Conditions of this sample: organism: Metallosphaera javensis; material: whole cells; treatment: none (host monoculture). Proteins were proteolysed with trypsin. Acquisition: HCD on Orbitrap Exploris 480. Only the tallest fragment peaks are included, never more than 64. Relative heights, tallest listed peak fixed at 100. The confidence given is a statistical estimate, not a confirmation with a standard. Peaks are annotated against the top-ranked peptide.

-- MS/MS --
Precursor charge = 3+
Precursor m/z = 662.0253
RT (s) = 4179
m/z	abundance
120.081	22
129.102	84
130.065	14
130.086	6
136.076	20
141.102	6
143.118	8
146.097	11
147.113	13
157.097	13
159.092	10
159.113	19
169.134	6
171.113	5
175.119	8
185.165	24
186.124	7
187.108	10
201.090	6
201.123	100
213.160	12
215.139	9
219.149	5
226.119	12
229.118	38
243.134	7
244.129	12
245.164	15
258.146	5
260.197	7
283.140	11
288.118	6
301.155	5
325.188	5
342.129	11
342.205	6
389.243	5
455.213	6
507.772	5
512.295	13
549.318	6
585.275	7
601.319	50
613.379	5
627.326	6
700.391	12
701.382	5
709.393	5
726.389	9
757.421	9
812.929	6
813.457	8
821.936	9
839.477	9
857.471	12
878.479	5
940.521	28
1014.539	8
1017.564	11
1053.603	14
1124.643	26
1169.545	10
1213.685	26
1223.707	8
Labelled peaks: {"y1": 175.12, "y4": 512.30, "y5": 627.33, "y6": 726.39, "y7": 839.48, "y8": 940.52, "y9": 1053.60, "y10": 1124.64, "y11": 1223.71, "b2": 157.10, "b3": 244.13, "y15-NH3^2": 812.93, "b3-H2O": 226.12, "b4-H2O": 325.19, "a2": 129.10, "int. SVA": 258.15, "int. AES": 288.12}
Top candidate: GVSVAESMVALTLVDHSLR (0.99)
Mods: none; Molecular formula: C85H146N24O28S; Matched intensity: 30%; Backbone bonds with an ion: 11 of 18; Neutral mass: 1983.054 Da